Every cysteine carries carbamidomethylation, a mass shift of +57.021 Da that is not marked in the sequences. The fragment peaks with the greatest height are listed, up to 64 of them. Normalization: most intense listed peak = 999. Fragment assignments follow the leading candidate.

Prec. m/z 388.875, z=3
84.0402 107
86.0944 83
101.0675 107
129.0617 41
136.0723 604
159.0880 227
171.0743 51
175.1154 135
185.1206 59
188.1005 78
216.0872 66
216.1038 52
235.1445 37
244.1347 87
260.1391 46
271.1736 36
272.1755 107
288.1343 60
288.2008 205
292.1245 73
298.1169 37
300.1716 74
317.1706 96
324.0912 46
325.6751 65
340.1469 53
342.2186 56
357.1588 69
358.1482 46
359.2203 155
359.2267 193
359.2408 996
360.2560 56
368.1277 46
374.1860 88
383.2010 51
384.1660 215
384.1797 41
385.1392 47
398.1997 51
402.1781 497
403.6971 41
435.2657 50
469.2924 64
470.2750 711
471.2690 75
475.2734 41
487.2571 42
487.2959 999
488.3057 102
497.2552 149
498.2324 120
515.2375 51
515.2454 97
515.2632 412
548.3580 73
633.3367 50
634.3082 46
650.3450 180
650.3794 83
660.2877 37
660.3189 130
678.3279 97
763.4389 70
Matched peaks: 487.2959 y4, 359.2408 y3, 470.2750 y4-NH3, 402.1781 b3, 515.2632 b4, 384.1660 b3-H2O, 288.2008 y2, 497.2552 b4-H2O, 660.3189 b5-H2O, 498.2324 b4-NH3, 272.1755 internal-WL-CO, 678.3279 b5, 317.1706 y5-NH3++, 374.1860 a3, 86.0944 imm(L/I), 188.1005 a2, 300.1716 internal-WL, 763.4389 y6, 469.2924 y4-H2O, 288.1343 internal-TW, 342.2186 y3-NH3, 383.2010 precursor-NH3+++, 633.3367 y5-NH3, 260.1391 internal-TW-CO, 475.2734 y7++, 271.1736 y2-NH3
Proposed sequence: NTWLYQALR
Confidence: secure, 99%
Modified residues: none
Elemental formula: C54H81N15O14
Share of listed intensity explained: 62%
Backbone bonds with an ion: 6 of 8
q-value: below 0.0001
Organism: Homo sapiens
Precursor neutral mass: 1163.603 Da
Order not fixed by the main ion series: N1-T2, L8-R9

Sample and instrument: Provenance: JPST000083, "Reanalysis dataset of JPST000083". Sample species: Homo sapiens. Sample conditions: strain: 414C2 induced pluripotent stem cell line; material: cells. Protease used: trypsin. The experiment used TripleTOF 5600 as its mass spectrometer.